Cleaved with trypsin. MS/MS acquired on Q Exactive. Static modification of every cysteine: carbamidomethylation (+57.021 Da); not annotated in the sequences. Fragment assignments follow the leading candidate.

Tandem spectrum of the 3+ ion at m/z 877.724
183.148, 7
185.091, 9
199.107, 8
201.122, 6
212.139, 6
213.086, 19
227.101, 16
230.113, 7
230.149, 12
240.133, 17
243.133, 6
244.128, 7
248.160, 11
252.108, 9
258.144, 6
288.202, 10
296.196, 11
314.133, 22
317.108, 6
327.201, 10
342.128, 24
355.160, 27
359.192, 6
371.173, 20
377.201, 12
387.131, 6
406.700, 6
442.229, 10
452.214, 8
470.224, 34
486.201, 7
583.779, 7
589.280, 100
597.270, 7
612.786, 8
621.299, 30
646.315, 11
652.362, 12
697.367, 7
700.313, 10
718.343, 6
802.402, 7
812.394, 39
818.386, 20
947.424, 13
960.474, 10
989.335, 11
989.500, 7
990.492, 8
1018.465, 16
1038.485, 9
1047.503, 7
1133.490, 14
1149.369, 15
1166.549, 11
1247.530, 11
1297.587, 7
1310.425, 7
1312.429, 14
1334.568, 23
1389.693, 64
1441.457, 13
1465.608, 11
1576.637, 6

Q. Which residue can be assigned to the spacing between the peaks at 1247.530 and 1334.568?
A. Observed difference: 87.038. Matching residue: serine (S). Residue mass: 87.032.

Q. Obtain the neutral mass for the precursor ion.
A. Applying (m/z − 1.00728) × 3 yields 2630.150 Da.

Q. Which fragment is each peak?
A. 185.091 (a2), 199.107 (int(PT)), 213.086 (b2), 227.101 (int(PE)), 230.113 (int(TQ)), 230.149 (y2-H2O), 240.133 (int(EK-H2O)), 248.160 (y2), 258.144 (int(EK)), 314.133 (b3), 317.108 (int(SND)), 327.201 (int(PTK)), 342.128 (int(PDE)), 355.160 (int(PEQ)), 359.192 (y3-H2O), 371.173 (int(PIC)), 377.201 (y3), 387.131 (int(CPE)), 406.700 (b7²⁺), 442.229 (b4), 470.224 (int(PDEK)), 486.201 (int(PEQM)), 583.779 (b10²⁺), 589.280 (y5), 597.270 (int(PICPE)), 652.362 (b6), 697.367 (int(PTKPIC)), 700.313 (y6-NH3), 812.394 (b7), 818.386 (y7), 947.424 (y8), 1018.465 (y9), 1038.485 (b9), 1133.490 (y10), 1166.549 (b10), 1247.530 (y11), 1297.587 (b11), 1334.568 (y12), 1465.608 (y13), 1576.637 (y14-NH3)

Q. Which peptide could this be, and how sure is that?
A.
  DPTKPICPEQMSNDAETQPDEKT [very high, 99%]

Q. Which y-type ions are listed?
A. y2, y3, y5, y7, y8, y9, y10, y11, y12 and y13.

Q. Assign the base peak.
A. Assignment for m/z 589.280: y5, i.e. the last 5 residues (PDEKT), charge 1+.

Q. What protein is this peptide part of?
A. Uncharacterized protein (A0A671U2A2), residues 165 to 187.